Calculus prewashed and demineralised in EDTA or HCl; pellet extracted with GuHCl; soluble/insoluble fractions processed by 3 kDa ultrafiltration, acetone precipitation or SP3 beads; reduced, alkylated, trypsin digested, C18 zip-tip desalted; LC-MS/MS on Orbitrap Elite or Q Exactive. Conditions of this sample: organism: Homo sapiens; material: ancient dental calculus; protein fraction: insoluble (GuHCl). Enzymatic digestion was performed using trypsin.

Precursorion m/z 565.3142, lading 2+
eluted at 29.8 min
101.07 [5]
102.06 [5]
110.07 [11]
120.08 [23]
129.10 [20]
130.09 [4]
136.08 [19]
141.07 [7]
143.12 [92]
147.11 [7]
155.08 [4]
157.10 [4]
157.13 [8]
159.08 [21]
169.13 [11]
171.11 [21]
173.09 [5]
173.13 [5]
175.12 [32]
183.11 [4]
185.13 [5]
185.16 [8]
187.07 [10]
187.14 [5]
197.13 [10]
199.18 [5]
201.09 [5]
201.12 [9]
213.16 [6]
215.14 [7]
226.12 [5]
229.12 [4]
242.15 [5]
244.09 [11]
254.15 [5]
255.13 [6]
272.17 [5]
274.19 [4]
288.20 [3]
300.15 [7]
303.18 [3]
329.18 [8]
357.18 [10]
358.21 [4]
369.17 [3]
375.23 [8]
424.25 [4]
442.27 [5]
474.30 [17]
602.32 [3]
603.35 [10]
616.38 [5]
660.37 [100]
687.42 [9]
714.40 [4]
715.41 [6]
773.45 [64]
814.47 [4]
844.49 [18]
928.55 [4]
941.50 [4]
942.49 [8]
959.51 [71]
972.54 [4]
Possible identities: {"GIDALGEVTVR": "moderate", "GIDAIGEVTVR": "very weak"}
Fragment ions for the leading candidate: 102.06 = imm. E, 143.12 = a2, 157.13 = internal AL-28, 159.08 = internal DA-28, 171.11 = b2, 173.13 = internal VT-28, 175.12 = y1, 183.11 = internal VT-18, 185.13 = internal AL, 187.07 = internal DA, 201.12 = internal VT, 229.12 = internal ID, 242.15 = internal ALG, 274.19 = y2, 300.15 = internal IDA, 329.18 = a4, 357.18 = b4, 358.21 = y3-17, 375.23 = y3, 474.30 = y4, 603.35 = y5, 660.37 = y6, 773.45 = y7, 844.49 = y8, 941.50 = y9-18, 942.49 = y9-17, 959.51 = y9